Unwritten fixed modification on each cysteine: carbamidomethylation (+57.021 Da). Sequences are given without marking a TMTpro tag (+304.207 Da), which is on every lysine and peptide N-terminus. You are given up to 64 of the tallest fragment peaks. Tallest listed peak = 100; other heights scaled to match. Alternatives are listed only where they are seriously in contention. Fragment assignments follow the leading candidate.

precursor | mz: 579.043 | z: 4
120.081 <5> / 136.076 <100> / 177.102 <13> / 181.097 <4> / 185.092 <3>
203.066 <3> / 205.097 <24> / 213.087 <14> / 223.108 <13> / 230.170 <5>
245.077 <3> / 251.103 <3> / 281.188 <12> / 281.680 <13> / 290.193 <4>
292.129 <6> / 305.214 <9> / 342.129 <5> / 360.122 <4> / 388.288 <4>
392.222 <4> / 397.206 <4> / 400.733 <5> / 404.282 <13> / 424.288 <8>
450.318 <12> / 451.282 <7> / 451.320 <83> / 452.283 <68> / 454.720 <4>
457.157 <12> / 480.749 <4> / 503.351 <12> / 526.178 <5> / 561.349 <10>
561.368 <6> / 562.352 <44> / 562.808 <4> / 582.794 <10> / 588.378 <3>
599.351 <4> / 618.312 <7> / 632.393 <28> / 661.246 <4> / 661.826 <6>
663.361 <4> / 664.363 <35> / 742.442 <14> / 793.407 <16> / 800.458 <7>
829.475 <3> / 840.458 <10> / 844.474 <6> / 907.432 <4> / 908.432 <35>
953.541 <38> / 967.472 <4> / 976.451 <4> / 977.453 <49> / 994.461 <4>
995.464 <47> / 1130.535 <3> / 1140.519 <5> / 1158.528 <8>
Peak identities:
y1 +K	451.320
y2 +H	588.378
y4 +PD	800.458
y4(2+)	400.733
y5(2+) +C	480.749
y7(2+) +GF	582.794
y8(2+) +A	618.312
y9(2+) +S	661.826
b1 +V	404.282
b2 +V	503.351
b3 +E	632.393
b5 +PD	844.474
y4-NH3(2+)	392.222
internal EPD	342.129
internal PDM[Oxidation]	360.122
imm. F	120.081
whole tag	305.214
Best hit: VVEPDM[Oxidation]SAGFCPDHK
Probability: 99%
Modifications: oxidation on M6 | Chemical formula: C88[13C]14H159N21[15N]4O31S2 | Calculated mass: 2312.1426 Da | Source protein: Ryanodine receptor 2 (Ryr2, E9Q401) | Neutral mass: 2312.143 Da | Residues whose order the peaks leave open: P4-D5, G9-F10, P12-D13

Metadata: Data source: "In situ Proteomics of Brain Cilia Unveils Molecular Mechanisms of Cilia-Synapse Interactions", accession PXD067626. In terms of species, the sample is from Mus musculus. Recorded for this sample: extract: streptavidin-enriched biotinylated proteins; fraction: fraction 4. Peptides were produced with trypsin as the protease. Fragmentation was carried out by HCD.